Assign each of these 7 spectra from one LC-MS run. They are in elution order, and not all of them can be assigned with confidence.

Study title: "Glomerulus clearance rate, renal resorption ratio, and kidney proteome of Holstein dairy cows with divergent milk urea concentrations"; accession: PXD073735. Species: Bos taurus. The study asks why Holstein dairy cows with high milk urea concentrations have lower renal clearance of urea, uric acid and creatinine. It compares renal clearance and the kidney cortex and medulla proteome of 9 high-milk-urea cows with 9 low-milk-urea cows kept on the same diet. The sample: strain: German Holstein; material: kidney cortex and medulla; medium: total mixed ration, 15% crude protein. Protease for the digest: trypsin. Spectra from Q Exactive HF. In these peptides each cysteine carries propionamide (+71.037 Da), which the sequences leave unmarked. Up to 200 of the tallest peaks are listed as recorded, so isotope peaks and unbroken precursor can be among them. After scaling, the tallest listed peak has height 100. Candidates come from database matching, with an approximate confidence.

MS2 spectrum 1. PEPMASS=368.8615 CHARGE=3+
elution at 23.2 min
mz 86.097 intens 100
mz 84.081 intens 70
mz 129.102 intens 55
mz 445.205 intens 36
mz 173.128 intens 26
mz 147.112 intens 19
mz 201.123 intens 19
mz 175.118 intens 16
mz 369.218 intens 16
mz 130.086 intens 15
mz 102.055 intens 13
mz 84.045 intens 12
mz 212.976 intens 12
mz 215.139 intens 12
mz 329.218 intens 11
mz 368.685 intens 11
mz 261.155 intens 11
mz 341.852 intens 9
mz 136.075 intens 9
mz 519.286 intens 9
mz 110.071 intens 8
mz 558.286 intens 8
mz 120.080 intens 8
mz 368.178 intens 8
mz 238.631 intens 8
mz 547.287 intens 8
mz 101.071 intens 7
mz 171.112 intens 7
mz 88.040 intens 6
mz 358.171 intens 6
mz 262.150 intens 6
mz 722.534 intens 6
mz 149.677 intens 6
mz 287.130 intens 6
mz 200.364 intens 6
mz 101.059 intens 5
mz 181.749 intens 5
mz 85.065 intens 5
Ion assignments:
| m/z | ion |
|---|---|
| 84.08 | imm(K-NH3) |
| 86.10 | imm(L/I) |
| 129.10 | y1-H2O |
| 130.09 | y1-NH3 |
| 147.11 | y1 |
| 238.63 | b4^2 |
| 261.16 | y3 |
| 329.22 | b3 |
| 358.17 | y4 |
| 445.21 | y5 |
| 547.29 | b5 |
| 558.29 | y6 |
Proposed sequence: KSIM(ox)ALSD(-h2o)GGK
Assignment confidence: favoured
Alternative assignments: KSIM(ox)ALS(-h2o)DGGK (outside chance)
These differ only in where the modification sits.
Protein match: Calbindin (CALB1, P04467)
Protein positions: 236-246
Observed mass: 1103.563 Da

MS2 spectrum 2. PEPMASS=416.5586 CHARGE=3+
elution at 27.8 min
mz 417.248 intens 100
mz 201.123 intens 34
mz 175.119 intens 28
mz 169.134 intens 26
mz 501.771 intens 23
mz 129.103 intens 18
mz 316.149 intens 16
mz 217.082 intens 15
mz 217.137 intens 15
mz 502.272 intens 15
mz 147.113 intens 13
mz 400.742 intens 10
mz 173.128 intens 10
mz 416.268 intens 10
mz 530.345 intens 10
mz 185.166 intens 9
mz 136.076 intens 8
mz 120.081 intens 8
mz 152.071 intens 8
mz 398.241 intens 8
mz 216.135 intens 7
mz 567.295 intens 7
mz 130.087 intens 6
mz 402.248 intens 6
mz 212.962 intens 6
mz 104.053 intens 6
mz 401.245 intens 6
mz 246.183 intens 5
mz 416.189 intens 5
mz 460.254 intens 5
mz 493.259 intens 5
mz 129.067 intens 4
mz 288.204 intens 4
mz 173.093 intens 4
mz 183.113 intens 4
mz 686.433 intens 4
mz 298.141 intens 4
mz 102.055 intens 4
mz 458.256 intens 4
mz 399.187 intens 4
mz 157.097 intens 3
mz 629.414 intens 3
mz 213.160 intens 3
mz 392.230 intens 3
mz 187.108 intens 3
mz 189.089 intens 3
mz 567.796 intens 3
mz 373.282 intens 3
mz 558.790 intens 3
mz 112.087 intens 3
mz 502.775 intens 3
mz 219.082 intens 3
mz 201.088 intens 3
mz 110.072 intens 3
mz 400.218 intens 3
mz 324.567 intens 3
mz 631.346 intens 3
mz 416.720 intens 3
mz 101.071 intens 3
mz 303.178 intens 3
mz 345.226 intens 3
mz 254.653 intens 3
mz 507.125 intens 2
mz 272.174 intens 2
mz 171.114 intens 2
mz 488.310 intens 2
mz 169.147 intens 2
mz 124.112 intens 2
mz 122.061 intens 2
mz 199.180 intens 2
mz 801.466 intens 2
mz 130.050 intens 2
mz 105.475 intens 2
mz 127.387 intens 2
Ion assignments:
| m/z | ion |
|---|---|
| 101.07 | imm(Q) |
| 104.05 | imm(M) |
| 112.09 | imm(R-NH3) |
| 175.12 | y1 |
| 217.14 | a2 |
| 303.18 | y2 |
| 392.23 | y7-NH3^2 |
| 400.74 | y7^2 |
| 401.25 | y7^2 M+1 |
| 402.25 | y3 |
| 458.26 | y8^2 |
| 493.26 | y9-NH3^2 |
| 501.77 | y9^2 |
| 502.27 | y9^2 M+1 |
| 502.78 | y9^2 M+2 |
| 530.35 | y4 |
| 567.30 | y10^2 |
| 567.80 | y10^2 M+1 |
| 629.41 | y5 |
| 686.43 | y6 |
Proposed sequence: LMSDNGVKVQR with an M+1 precursor
Assignment confidence: secure
Calculated mass: 1245.6500 Da
Bond coverage: 10 of 10
Observed mass: 1246.654 Da (M+1 peak)

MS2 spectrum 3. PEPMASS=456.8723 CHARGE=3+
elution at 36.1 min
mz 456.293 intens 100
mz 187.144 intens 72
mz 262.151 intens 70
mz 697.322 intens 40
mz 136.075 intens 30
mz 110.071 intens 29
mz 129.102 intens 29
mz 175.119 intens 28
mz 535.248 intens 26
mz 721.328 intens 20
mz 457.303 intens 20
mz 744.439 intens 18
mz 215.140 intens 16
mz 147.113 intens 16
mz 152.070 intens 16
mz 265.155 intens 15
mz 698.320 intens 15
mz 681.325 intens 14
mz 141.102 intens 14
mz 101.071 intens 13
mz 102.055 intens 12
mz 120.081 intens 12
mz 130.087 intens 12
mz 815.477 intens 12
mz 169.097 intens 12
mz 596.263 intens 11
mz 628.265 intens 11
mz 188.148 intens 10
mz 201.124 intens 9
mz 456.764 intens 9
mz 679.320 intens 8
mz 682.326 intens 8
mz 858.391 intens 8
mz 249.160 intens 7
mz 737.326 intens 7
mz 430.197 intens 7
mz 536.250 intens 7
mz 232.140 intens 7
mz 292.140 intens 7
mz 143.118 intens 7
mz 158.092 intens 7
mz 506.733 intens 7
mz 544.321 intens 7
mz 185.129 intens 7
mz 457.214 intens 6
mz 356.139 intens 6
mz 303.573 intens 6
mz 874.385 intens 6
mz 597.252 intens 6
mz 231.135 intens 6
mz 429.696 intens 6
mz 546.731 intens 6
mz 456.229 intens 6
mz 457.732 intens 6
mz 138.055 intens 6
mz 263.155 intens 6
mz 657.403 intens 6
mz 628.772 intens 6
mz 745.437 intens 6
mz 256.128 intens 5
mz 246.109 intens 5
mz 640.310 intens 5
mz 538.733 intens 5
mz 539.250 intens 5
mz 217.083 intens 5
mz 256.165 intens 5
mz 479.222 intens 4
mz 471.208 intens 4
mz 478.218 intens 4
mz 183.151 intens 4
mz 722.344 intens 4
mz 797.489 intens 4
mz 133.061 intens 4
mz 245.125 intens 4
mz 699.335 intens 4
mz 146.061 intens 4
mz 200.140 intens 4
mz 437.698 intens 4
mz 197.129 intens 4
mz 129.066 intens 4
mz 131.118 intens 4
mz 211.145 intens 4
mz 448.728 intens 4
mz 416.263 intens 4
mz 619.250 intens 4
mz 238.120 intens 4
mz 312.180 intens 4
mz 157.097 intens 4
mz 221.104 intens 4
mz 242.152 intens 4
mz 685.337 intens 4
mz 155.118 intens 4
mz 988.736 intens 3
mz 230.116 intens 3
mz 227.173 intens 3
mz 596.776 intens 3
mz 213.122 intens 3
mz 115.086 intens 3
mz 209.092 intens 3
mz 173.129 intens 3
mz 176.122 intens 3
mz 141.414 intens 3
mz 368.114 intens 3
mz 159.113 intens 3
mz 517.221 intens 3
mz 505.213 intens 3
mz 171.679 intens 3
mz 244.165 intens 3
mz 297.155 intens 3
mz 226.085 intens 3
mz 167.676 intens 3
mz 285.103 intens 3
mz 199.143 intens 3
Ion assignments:
| m/z | ion |
|---|---|
| 110.07 | imm(H) |
| 136.08 | imm(Y) |
| 158.09 | y1-NH3 |
| 175.12 | y1 |
| 176.12 | y1 M+1 |
| 245.13 | y2-NH3 |
| 249.16 | a2 |
| 262.15 | y2 |
| 263.16 | y2 M+1 |
| 437.70 | y7^2 |
| 535.25 | y5 |
| 536.25 | y5 M+1 |
| 546.73 | y9^2 |
| 596.26 | y10-CH4SO^2 |
| 619.25 | y10-H2O^2 |
| 628.27 | y10^2 |
| 628.77 | y10^2 M+1 |
| 721.33 | y6 |
| 874.39 | y7 |
Proposed sequence: IYAM(ox)H(ox)WGTDSR
Assignment confidence: uncertain
Alternative assignments: IYAM(ox)HW(ox)GTDSR (outside chance)
These differ only in where the modification sits.
Observed mass: 1367.595 Da

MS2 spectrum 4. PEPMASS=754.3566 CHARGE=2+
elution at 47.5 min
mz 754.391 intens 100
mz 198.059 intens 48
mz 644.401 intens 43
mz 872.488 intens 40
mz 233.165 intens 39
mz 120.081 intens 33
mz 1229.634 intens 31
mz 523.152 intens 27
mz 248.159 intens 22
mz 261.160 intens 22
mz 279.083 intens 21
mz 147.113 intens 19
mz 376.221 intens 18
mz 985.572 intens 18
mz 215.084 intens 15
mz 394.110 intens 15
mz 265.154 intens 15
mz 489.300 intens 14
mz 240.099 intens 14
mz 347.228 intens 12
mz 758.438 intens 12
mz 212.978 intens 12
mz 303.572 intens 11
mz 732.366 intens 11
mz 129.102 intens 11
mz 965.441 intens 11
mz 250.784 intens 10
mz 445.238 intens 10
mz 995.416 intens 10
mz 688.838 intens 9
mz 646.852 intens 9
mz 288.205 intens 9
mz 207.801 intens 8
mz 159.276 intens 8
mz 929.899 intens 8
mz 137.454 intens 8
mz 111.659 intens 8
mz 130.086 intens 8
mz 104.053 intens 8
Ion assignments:
| m/z | ion |
|---|---|
| 104.05 | imm(M) |
| 129.10 | y1-H2O |
| 130.09 | y1-NH3 |
| 147.11 | y1 |
| 215.08 | b2-CH4SO |
| 279.08 | b2 |
| 347.23 | y3 |
| 394.11 | b3 |
| 523.15 | b4 |
| 644.40 | y6 |
| 688.84 | y12^2 |
| 758.44 | y7 |
| 872.49 | y8 |
| 985.57 | y9 |
| 1229.63 | y11 |
Proposed sequence: MM(ox)DEINNPSLTVK
Assignment confidence: probable
Alternative assignments: M(ox)MDEINNPSLTVK (outside chance)
These differ only in where the modification sits.
Calculated mass: 1506.7058 Da
Bond coverage: 9 of 12
Observed mass: 1506.699 Da

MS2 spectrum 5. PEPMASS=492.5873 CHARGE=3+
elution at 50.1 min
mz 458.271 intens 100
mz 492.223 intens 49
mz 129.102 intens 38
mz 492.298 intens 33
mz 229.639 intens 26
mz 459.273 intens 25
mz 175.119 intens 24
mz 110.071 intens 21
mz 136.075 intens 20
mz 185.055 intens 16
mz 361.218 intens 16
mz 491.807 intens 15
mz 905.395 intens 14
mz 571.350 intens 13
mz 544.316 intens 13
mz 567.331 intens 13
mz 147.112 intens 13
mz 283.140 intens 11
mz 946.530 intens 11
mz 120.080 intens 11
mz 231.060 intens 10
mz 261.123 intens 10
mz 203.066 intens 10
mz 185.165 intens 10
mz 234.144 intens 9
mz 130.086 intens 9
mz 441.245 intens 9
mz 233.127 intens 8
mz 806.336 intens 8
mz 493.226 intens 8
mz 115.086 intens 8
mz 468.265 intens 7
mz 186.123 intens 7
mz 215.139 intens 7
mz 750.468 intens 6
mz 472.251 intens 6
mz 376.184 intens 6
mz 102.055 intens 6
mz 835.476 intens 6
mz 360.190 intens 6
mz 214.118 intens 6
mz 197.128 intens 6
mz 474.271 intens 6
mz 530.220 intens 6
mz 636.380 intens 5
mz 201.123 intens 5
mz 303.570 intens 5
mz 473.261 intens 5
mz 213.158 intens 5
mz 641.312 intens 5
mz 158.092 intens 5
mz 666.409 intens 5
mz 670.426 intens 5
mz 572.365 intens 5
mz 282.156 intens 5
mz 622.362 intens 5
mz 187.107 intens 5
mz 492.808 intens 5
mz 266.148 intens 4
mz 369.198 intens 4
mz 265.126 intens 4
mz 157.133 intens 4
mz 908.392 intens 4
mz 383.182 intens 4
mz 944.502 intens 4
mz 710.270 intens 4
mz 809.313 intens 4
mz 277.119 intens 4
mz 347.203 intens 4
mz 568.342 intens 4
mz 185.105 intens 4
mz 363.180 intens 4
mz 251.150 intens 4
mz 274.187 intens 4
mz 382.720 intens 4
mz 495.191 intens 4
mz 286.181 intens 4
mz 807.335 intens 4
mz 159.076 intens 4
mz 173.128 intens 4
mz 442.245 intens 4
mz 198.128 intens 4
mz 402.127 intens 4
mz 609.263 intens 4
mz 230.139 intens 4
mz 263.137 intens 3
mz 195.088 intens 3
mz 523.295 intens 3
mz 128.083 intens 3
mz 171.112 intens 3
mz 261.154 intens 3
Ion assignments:
| m/z | ion |
|---|---|
| 136.08 | imm(Y) |
| 158.09 | y1-NH3 |
| 175.12 | y1 |
| 185.17 | int. VL-CO |
| 186.12 | int. GK |
| 187.11 | int. SV |
| 203.07 | a2 |
| 213.16 | int. VL |
| 229.64 | y4^2 |
| 230.14 | y4^2 M+1 |
| 231.06 | b2 |
| 263.14 | int. YV |
| 274.19 | y2 |
| 277.12 | int. P(ox)Y |
| 286.18 | y5^2 |
| 361.22 | y3 |
| 376.18 | int. P(ox)YV |
| 402.13 | b4 |
| 441.25 | y4-NH3 |
| 442.25 | y4-NH3 M+1 |
| 458.27 | y4 |
| 459.27 | y4 M+1 |
| 530.22 | b5 |
| 571.35 | y5 |
| 670.43 | y6 |
| 806.34 | b7 |
| 807.34 | b7 M+1 |
| 905.40 | b8 |
| 946.53 | y8 |
Proposed sequence: DDNGKP(ox)YVLPSVR
Assignment confidence: favoured
Observed mass: 1474.740 Da

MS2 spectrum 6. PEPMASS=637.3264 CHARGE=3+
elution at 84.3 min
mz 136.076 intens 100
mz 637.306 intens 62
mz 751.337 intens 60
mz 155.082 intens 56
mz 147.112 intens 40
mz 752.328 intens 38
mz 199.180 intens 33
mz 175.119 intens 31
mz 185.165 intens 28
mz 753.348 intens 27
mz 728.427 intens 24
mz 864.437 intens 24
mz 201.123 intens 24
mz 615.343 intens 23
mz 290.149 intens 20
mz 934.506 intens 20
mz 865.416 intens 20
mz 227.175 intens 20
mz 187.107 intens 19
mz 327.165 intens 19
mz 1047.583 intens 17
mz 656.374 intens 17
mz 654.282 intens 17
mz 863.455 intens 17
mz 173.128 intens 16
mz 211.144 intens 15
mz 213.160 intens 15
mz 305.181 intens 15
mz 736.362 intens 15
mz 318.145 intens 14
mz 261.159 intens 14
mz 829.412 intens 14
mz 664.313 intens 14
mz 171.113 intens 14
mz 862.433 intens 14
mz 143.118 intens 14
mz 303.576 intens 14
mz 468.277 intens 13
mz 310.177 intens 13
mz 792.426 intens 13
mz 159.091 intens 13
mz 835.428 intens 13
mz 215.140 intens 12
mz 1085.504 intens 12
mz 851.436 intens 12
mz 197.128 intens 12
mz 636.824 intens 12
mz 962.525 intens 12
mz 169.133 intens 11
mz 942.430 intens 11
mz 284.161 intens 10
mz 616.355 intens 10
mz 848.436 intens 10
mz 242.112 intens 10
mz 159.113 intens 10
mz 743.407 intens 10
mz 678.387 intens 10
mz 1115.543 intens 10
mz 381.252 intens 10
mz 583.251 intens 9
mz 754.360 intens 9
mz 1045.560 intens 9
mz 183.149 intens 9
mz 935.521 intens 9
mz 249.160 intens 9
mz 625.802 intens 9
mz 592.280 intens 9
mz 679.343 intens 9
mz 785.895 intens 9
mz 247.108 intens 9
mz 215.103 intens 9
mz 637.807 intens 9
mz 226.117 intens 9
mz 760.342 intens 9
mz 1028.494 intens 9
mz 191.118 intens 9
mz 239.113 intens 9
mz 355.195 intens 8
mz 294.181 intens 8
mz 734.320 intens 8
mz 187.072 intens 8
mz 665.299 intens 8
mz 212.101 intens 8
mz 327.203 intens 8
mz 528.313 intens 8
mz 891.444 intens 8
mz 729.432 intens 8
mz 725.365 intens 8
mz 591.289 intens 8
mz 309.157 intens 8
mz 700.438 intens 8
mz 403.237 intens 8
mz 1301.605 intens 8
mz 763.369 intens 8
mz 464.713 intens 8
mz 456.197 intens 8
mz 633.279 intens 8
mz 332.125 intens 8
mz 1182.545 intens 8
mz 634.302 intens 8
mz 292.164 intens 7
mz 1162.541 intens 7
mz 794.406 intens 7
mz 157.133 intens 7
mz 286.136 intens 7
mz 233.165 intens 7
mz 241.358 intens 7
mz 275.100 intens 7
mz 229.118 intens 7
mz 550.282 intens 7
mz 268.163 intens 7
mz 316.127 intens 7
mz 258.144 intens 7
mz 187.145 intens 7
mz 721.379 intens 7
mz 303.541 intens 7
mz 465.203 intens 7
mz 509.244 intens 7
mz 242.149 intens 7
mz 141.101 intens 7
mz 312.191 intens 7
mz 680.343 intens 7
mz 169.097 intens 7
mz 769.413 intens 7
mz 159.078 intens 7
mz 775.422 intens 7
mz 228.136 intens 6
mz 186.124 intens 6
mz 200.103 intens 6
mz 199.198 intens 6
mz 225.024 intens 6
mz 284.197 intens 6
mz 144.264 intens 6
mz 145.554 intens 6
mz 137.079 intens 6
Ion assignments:
| m/z | ion |
|---|---|
| 136.08 | imm(Y) |
| 137.08 | imm(Y) M+1 |
| 147.11 | y1 |
| 242.11 | b3 |
| 268.16 | int. PGI |
| 284.20 | int. GII |
| 305.18 | y3 |
| 318.15 | int. PGY |
| 327.20 | a4 |
| 355.20 | b4 |
| 468.28 | b5 |
| 528.31 | int. PGIIF |
| 583.25 | y11-NH3^2 |
| 615.34 | b6 |
| 665.30 | y6 |
| 700.44 | a7 |
| 728.43 | b7 |
| 729.43 | b7 M+1 |
| 734.32 | y7-H2O |
| 752.33 | y7 |
| 863.46 | y16^2 |
| 865.42 | y8 |
| 1045.56 | b10 |
| 1085.50 | y10 |
| 1182.55 | y11 |
Proposed sequence: SPGIIFIPGYISNMN(deam)GTK
Assignment confidence: favoured
Alternative assignments: SPGIIFIPGYISN(deam)MNGTK (outside chance)
These differ only in where the modification sits.
Protein match: Palmitoyl-protein thioesterase ABHD10, mitochondrial (ABHD10, Q5E9H9)
Protein positions: 75-92
Observed mass: 1908.957 Da

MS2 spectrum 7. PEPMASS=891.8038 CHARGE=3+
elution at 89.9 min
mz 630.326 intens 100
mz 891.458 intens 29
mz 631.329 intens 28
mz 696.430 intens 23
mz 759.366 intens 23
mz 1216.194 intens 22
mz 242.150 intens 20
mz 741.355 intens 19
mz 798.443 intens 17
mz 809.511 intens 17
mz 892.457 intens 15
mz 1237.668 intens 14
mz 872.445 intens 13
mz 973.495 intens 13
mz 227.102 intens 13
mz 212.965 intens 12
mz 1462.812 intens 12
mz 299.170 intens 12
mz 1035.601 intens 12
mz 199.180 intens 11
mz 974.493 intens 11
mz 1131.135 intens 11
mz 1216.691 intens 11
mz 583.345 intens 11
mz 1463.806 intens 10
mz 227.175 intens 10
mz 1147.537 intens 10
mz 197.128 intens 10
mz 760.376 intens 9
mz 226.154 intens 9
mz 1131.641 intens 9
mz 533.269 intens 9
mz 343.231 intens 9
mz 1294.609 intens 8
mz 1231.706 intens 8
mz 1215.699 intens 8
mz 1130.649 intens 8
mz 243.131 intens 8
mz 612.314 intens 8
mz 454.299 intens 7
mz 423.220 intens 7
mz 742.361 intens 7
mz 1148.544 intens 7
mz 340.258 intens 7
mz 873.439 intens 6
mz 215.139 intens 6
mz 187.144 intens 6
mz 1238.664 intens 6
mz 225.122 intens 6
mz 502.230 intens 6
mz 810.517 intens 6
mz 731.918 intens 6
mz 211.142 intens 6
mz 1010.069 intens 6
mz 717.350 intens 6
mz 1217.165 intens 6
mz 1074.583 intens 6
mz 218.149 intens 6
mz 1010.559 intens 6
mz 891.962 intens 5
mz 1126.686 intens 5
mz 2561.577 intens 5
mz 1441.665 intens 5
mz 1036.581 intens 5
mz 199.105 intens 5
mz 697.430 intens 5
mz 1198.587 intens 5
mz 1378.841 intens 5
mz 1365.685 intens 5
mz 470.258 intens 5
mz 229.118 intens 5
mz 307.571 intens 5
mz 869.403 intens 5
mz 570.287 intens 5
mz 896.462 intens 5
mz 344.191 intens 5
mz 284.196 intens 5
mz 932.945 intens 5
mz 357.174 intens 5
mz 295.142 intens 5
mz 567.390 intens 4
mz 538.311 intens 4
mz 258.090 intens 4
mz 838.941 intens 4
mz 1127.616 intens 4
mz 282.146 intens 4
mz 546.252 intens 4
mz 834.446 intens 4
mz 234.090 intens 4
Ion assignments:
| m/z | ion |
|---|---|
| 187.14 | int. TI-CO |
| 197.13 | int. PV |
| 199.11 | int. PE-CO |
| 199.18 | a2 |
| 211.14 | int. IP |
| 215.14 | int. TI |
| 218.15 | y2 |
| 225.12 | int. EI-H2O |
| 227.10 | int. PE |
| 227.18 | b2 |
| 229.12 | int. VE |
| 242.15 | int. LAG |
| 243.13 | int. EI |
| 295.14 | int. FF |
| 340.26 | b3 |
| 357.17 | int. AGVE |
| 423.22 | int. PEPV |
| 533.27 | y5 |
| 567.39 | b6 |
| 570.29 | int. PEPVF |
| 612.31 | y6-H2O |
| 630.33 | y6 |
| 631.33 | y6 M+1 |
| 696.43 | b7 |
| 697.43 | b7 M+1 |
| 741.36 | y7-H2O |
| 742.36 | y7-H2O M+1 |
| 759.37 | y7 |
| 760.38 | y7 M+1 |
| 809.51 | b8 |
| 810.52 | b8 M+1 |
| 872.45 | y8 |
| 973.50 | y9 |
| 974.49 | y9 M+1 |
| 1035.60 | b10 |
| 1147.54 | y10 |
| 1148.54 | y10 M+1 |
| 1231.71 | b12 |
| 1294.61 | y11 |
| 1441.67 | y12 |
Proposed sequence: LLLAGVEIPEPVFFCTIEPPSMAK with an M+1 precursor
Assignment confidence: secure
Calculated mass: 2671.4005 Da
Bond coverage: 15 of 23
Protein match: Ribosome-releasing factor 2, mitochondrial (GFM2, A6QNM2)
Protein positions: 478-501
Observed mass: 2672.390 Da (M+1 peak)